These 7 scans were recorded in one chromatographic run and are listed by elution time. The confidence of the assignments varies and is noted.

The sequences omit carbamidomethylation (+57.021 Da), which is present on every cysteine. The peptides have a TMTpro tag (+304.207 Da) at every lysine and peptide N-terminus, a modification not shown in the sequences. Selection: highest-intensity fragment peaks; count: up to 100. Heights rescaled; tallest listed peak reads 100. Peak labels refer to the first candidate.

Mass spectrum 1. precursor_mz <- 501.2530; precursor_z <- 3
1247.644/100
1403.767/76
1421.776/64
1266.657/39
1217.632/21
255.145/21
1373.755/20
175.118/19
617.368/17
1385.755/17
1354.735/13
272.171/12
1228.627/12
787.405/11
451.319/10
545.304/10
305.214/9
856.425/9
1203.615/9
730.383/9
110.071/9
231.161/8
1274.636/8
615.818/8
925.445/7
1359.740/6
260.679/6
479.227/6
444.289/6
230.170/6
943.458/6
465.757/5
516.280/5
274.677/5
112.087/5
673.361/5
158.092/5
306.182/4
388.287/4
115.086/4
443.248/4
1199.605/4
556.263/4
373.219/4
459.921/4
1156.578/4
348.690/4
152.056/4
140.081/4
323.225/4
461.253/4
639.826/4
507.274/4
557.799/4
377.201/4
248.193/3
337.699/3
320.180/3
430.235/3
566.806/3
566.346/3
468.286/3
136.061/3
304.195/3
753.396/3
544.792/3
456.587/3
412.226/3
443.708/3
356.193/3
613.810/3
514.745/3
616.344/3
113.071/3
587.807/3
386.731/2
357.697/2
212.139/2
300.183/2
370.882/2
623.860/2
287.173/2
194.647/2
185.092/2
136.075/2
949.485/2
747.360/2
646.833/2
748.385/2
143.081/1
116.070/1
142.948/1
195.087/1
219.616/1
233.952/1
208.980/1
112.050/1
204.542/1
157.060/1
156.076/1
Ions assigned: 112.087: immonium R-NH3; 158.092: y1-NH3; 175.118: y1; 231.161: b1^2; 255.145: y2-NH3; 272.171: y2; 274.677: b2^2; 305.214: whole tag; 337.699: b4-H3PO4^2; 356.193: y3-NH3; 373.219: y3; 430.235: b7-H3PO4^2; 443.708: b6^2; 465.757: b8-H3PO4^2; 479.227: b7^2; 514.745: b8^2; 516.280: b9-H3PO4^2; 545.304: y5; 556.263: b9-H2O^2; 566.806: b10-H3PO4^2; 616.344: y6; 617.368: b3-H3PO4; 673.361: y7; 730.383: y8; 787.405: y9; 856.425: y10-H3PO4; 943.458: y11-H3PO4
Putative peptide: RSS(ph)GGGAATTPR
Certainty: strong
Close rivals: RS(ph)SGGGAATTPR (very weak)
Too few site-determining ions to place the modification firmly.
PTMs: phosphorylation on S3 | Mass error: +0.1 ppm | Share of listed intensity explained: 25% | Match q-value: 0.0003

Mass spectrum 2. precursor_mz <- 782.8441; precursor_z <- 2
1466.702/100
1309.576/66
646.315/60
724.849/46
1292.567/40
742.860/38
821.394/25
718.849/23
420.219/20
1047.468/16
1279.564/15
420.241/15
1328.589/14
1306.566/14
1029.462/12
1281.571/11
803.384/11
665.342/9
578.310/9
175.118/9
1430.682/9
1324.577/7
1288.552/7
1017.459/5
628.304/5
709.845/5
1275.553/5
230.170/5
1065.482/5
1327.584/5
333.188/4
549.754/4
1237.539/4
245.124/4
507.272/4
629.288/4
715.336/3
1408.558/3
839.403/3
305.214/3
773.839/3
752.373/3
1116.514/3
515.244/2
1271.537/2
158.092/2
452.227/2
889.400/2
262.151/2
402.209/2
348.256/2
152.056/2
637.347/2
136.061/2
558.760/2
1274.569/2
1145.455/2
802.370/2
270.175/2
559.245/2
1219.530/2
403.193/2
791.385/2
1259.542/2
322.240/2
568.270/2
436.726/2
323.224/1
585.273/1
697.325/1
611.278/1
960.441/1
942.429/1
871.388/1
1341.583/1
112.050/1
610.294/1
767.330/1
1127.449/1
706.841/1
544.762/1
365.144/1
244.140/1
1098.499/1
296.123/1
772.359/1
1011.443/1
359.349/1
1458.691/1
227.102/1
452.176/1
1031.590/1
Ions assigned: 158.092: y1-NH3; 175.118: y1; 244.140: y2-H2O; 245.124: y2-NH3; 262.151: y2; 305.214: whole tag; 333.188: y3; 402.209: y4-H2O; 403.193: y4-NH3; 420.219: y4; 420.241: b1; 507.272: b2; 578.310: b3; 628.304: y6-H2O; 629.288: y6-NH3; 637.347: a4; 646.315: y6; 665.342: b4; 715.336: y7-H3PO4; 752.373: b5; 773.839: precursor-H2O^2; 802.370: y8-H3PO4; 821.394: b6-H3PO4; 889.400: y9-H3PO4; 960.441: y10-H3PO4; 1047.468: y11-H3PO4; 1127.449: b8-H2O
Putative peptide: DSASSS(ph)PESASR
Certainty: very strong
PTMs: phosphorylation on S6 | Mass error: -0.1 ppm | Share of listed intensity explained: 29% | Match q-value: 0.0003

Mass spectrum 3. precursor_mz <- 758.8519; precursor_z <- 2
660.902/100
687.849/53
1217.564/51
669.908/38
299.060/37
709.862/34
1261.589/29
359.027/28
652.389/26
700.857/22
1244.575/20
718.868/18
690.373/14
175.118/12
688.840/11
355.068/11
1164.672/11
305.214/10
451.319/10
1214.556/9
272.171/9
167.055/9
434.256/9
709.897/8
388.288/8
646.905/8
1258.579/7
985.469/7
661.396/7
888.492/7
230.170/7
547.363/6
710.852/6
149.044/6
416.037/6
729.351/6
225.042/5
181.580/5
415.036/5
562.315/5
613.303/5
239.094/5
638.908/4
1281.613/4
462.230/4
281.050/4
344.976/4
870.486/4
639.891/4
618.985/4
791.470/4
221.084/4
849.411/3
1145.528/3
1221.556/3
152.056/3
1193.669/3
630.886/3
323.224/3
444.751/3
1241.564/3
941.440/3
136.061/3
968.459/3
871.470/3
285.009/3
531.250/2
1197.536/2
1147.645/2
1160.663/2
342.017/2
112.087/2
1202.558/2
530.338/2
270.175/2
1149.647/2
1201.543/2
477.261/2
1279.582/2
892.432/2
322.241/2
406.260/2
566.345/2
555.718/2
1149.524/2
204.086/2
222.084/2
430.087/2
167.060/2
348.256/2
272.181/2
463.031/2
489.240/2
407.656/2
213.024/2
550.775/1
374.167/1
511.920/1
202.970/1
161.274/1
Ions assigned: 112.087: immonium R-NH3; 175.118: y1; 305.214: whole tag; 374.167: y3-NH3; 406.260: a1; 434.256: b1; 462.230: y4; 531.250: y5-H3PO4; 562.315: b2; 690.373: b3; 709.862: precursor-H3PO4^2; 729.351: y7-H3PO4; 985.469: y9-H3PO4
Putative peptide: EQQPTS(ph)ASER
Certainty: moderate
Close rivals: EQQPT(ph)SASER (very weak)
Too few site-determining ions to place the modification firmly.

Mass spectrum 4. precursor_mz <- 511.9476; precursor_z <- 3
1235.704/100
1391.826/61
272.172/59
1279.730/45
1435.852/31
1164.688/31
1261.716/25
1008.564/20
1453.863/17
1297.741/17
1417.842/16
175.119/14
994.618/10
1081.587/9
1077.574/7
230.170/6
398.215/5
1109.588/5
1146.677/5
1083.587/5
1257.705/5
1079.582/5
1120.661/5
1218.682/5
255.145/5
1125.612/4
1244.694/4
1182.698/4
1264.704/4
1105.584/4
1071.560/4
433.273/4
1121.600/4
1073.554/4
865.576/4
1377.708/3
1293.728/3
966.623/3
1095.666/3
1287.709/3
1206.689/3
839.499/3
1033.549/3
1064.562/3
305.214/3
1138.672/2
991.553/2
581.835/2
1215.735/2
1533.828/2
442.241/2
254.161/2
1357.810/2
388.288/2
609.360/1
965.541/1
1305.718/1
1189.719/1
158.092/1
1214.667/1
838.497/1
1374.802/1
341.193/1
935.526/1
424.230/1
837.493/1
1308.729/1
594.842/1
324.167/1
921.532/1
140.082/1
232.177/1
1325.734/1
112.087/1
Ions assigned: 112.087: immonium R-NH3; 158.092: y1-NH3; 175.119: y1; 254.161: y2-H2O; 255.145: y2-NH3; 272.172: y2; 305.214: whole tag; 341.193: y3-H3PO4; 433.273: b1; 442.241: y4-H3PO4; 865.576: b2; 966.623: a3; 994.618: b3; 1095.666: b4; 1164.688: b5-H3PO4; 1533.828: precursor
Putative peptide: QKETS(ph)PR
Certainty: very strong
PTMs: phosphorylation on S5 | Mass error: +0.0 ppm | Share of listed intensity explained: 23% | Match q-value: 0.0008

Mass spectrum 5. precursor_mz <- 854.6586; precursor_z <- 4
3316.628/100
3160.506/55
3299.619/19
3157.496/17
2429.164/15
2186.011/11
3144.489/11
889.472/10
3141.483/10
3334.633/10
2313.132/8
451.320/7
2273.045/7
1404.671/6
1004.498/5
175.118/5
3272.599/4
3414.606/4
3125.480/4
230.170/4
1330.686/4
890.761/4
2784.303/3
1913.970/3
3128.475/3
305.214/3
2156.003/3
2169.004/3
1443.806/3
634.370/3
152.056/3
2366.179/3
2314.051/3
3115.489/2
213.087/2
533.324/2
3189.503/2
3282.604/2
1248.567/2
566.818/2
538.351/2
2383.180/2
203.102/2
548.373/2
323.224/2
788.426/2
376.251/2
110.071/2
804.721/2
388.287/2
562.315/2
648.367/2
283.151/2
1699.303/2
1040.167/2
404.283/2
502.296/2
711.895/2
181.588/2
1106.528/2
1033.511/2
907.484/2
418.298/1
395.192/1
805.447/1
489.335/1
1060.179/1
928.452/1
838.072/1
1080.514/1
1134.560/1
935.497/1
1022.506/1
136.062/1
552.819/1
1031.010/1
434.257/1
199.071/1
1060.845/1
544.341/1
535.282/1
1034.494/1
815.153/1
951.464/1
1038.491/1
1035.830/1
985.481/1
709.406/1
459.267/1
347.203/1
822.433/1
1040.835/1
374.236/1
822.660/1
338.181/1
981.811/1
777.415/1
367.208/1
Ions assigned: 110.071: immonium H; 175.118: y1; 305.214: whole tag; 347.203: y3; 404.283: b1; 502.296: b6^2; 533.324: b2; 535.282: y5; 566.818: b7^2; 634.370: b3; 648.367: y6; 788.426: y8-H3PO4; 889.472: y9-H3PO4; 1004.498: y10-H3PO4; 1248.567: y12-H3PO4; 1404.671: y13-H3PO4; 1443.806: b10; 1913.970: b14; 2186.011: y20-H3PO4; 2429.164: b18
Putative peptide: VETVNREPLTMHSDREDDTAS(ph)ISTATR
Certainty: moderate
Close rivals: VETVNREPLTMHSDREDDT(ph)ASISTATR (very weak)
Too few site-determining ions to place the modification firmly.

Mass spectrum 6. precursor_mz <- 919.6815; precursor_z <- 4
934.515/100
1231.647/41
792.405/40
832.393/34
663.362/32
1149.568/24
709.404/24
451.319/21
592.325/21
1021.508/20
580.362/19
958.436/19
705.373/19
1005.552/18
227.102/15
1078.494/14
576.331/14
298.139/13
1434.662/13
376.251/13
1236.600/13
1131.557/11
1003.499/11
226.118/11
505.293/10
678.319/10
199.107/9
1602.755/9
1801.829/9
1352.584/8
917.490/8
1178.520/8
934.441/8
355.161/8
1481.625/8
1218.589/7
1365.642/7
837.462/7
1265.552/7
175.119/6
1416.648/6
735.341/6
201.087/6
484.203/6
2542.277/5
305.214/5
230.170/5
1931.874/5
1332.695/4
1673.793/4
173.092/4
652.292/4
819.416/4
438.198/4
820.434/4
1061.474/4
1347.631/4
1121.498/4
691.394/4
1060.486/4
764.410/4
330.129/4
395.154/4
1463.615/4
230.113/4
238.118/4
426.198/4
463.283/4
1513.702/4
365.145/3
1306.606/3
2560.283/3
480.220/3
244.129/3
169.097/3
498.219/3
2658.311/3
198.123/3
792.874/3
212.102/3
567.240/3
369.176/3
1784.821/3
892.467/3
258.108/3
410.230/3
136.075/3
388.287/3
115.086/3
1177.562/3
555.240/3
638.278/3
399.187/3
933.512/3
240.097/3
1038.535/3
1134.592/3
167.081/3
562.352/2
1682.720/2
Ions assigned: 169.097: PA internal; 173.092: AT internal; 198.123: PQ-CO internal; 199.107: TP internal; 201.087: EA internal; 212.102: QT-H2O internal; 226.118: PQ internal; 227.102: PE internal; 230.113: QT internal; 240.097: EQ-H2O internal; 244.129: ATA internal; 258.108: EQ internal; 298.139: PEA internal; 305.214: whole tag; 330.129: EAE internal; 355.161: PQE internal; 369.176: PAAE internal; 376.251: b1; 399.187: ATPE internal; 410.230: y4-H2O^2; 426.198: EAPQ internal; 451.319: y1; 463.283: b2; 484.203: PQEE internal; 498.219: PAAEE internal; 562.352: y2-H2O; 580.362: y2; 592.325: b3; 652.292: PEAPQE internal; 663.362: b4; 691.394: y3-H2O; 709.404: y3; 764.410: a5; 792.405: b5; 820.434: y4-NH3; 837.462: y4; 917.490: y5-NH3; 934.515: y5; 1003.499: b7-H2O; 1005.552: y6; 1021.508: b7; 1131.557: b8-H2O; 1134.592: y7; 1149.568: b8; 1218.589: b9-H2O; 1231.647: y8; 1236.600: b9; 1332.695: y9; 1347.631: b10-H2O; 1365.642: b10; 1434.662: b11-H3PO4; 1602.755: b13-H3PO4; 1673.793: b14-H3PO4; 1682.720: b13-H2O; 1931.874: b16-H3PO4
Putative peptide: ASEAEQTQSES(ph)PAAEEATAATPEAPQEEK
Certainty: very strong
PTMs: phosphorylation on S11 | Mass error: -0.0 ppm | Share of listed intensity explained: 69%

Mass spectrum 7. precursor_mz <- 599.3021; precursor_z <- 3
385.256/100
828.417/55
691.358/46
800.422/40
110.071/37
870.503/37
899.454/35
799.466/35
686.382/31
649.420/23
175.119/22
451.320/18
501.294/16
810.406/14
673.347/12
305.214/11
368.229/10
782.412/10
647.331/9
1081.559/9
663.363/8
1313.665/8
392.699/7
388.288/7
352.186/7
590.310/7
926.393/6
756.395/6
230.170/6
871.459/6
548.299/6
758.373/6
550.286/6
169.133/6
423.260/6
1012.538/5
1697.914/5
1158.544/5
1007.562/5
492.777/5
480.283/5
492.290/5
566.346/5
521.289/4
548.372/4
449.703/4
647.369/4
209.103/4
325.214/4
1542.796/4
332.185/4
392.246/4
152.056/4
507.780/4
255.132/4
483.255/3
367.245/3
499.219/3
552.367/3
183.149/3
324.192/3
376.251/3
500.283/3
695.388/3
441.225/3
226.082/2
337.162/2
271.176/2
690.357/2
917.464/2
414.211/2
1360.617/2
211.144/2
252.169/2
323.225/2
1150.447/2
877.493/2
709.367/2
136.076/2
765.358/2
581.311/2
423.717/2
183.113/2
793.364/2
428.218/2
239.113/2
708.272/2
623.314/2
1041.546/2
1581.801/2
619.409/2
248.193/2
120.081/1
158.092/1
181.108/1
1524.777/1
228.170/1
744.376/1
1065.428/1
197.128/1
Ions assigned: 110.071: immonium H; 158.092: y1-NH3; 175.119: y1; 181.108: HA-CO internal; 183.149: PL-CO internal; 209.103: HA internal; 211.144: PL internal; 239.113: TH internal; 271.176: y2-NH3; 305.214: whole tag; 367.245: y3-H2O; 368.229: y3-NH3; 385.256: y3; 392.246: b1; 483.255: y4-NH3; 499.219: b6^2; 500.283: y4; 521.289: b2; 550.286: b8-H3PO4^2; 590.310: b3-H3PO4; 686.382: y6; 691.358: b4-H3PO4; 799.466: y7; 828.417: b5-H3PO4; 870.503: y8; 899.454: b6-H3PO4; 926.393: b5; 1007.562: y9; 1012.538: b7-H3PO4; 1313.665: b10-H3PO4
Putative peptide: SES(ph)THAISVDPLR
Certainty: strong
Close rivals: SEST(ph)HAISVDPLR (very weak)
Too few site-determining ions to place the modification firmly.
PTMs: phosphorylation on S3 | Mass error: +0.4 ppm | Share of listed intensity explained: 58% | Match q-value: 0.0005

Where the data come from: Sample from Mus musculus. The sample: material: chondrocytes; extract: phosphopeptide enriched (Fe-NTA); fraction: 12. Digestion enzyme: trypsin. What were the spectra measured on? Orbitrap Fusion Lumos.